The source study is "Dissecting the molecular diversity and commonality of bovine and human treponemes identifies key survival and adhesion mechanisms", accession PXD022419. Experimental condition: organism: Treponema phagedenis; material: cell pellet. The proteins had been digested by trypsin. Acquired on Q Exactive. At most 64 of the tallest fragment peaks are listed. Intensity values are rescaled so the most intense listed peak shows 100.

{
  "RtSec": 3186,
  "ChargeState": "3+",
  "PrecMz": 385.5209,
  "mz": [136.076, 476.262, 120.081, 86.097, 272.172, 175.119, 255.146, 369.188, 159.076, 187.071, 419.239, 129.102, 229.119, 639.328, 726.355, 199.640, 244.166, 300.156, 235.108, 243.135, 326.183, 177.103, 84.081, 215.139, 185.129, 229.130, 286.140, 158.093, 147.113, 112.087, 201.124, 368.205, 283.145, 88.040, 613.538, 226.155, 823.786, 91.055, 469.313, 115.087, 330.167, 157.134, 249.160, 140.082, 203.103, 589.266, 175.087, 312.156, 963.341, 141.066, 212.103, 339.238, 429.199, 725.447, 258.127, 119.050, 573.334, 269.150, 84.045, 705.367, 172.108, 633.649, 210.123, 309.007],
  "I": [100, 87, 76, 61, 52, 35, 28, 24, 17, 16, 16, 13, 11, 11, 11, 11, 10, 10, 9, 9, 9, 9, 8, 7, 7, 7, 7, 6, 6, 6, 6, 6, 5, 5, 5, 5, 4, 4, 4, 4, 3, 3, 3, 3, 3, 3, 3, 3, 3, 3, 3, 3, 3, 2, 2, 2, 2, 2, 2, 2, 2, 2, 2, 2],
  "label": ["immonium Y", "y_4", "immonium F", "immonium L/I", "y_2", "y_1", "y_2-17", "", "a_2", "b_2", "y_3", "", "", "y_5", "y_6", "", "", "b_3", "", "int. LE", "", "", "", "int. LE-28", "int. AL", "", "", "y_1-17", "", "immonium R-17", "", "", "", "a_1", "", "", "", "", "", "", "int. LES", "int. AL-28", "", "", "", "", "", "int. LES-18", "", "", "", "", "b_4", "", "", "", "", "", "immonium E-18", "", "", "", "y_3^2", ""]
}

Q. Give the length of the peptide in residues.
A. The peptide has 10 residues.

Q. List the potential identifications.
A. DALESYGFPR
Match confidence: almost certain

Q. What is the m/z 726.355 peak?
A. It is y_6 at m/z 726.355: the last 6 residues (SYGFPR), charge 1+.

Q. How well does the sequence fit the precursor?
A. The m/z calculates to 385.5207, so the error is +0.4 ppm.